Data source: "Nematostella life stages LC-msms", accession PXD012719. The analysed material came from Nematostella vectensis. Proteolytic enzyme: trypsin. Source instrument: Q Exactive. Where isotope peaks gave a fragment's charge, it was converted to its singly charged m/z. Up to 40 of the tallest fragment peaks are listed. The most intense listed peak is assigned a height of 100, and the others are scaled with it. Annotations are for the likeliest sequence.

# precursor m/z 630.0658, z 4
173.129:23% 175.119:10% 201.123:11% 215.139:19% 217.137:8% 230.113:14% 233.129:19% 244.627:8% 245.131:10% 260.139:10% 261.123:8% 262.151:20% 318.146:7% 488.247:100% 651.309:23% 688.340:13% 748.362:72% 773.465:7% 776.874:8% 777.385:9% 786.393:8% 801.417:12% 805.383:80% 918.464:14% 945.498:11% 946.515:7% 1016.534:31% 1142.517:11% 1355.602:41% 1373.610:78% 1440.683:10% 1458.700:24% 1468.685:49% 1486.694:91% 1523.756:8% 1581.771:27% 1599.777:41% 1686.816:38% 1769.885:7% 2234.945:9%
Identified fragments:
175.119  y1
262.151  y2
488.247  y4
244.627  y4²⁺
651.309  y5
748.362  y6
805.383  y7
918.464  y8
1373.610  b11
1486.694  b12
1599.777  b13
1769.885  b15
1355.602  b11-H2O
1468.685  b12-H2O
1581.771  b13-H2O
1458.700  a12
233.129  internal PY-CO
261.123  internal PY
318.146  internal GPY
Candidate: ETHKFESHYVDILIGPYPESR
How sure: probable
Could also be: none close
Bonds covered: 9 of 20 | Species: Nematostella vectensis | Stretches of unproven order: E1-D11, P18-E19